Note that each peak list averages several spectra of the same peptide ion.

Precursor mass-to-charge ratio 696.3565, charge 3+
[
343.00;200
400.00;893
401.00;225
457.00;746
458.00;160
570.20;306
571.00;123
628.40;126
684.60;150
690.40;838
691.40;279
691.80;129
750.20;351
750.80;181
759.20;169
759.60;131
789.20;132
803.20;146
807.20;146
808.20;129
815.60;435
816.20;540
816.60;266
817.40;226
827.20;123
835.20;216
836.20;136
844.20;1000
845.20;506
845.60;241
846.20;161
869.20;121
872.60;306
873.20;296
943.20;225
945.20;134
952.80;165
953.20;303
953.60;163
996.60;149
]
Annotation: 343.00 is y3; 400.00 is y4; 401.00 is y4 iso1; 457.00 is y5; 458.00 is y5 iso1; 570.20 is y6; 690.40 is p-H2O^3+; 750.20 is b15-H2O^2+; 759.20 is b15^2+; 815.60 is b16^2+; 827.20 is b8-NH3; 835.20 is b17-H2O^2+; 844.20 is b8 or b17^2+; 872.60 is b18^2+; 943.20 is b9
ID: SVQGC(+57.02)QAIVDTGTSLIGGPAR
Match probability: 0.90
Runners-up: none found
Formula: C86H147N27O31S | Theoretical neutral mass: 2086.0477 Da | Bonds covered: 5 of 20 | Residues the ladder does not order: S1-V9, D10-L15, P19-R21

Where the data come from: Origin (species): Danio rerio. These are CID spectra. MS2 resolution: low (0.5 m/z tolerance).